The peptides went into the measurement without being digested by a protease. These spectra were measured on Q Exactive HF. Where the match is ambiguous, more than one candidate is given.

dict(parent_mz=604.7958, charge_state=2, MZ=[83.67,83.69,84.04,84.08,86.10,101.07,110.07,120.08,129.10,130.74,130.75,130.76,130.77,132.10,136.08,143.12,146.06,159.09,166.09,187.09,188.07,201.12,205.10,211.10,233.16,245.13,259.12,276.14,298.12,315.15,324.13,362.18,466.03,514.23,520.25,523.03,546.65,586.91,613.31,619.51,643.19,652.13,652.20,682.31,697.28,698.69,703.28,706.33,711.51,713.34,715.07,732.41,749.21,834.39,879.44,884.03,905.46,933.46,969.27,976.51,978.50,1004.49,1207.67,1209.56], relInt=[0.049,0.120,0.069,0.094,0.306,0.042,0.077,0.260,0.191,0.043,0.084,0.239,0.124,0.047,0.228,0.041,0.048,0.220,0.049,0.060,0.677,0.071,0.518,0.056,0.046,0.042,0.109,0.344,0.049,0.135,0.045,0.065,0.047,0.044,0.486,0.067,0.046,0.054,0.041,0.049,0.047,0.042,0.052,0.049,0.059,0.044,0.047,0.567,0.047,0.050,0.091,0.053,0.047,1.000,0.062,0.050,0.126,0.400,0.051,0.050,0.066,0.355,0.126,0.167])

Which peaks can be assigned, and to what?
y1 +W (205.10); y2 +A (276.14); b3 +HEG (324.13); b5 +PV (520.25); b6 +W (706.33); b7 +Q (834.39); b8 +V (933.46); b9 +A (1004.49); y1-H2O (187.09); a9 (976.51); int. WQ (315.15); imm. E-H2O (84.04); imm. Q (101.07); imm. H (110.07); imm. W (159.09)

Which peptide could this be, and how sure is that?
HEGPVWQVAW 0.99

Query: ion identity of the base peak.
m/z 834.39: b7, the first 7 residues (HEGPVWQ), charge 1+.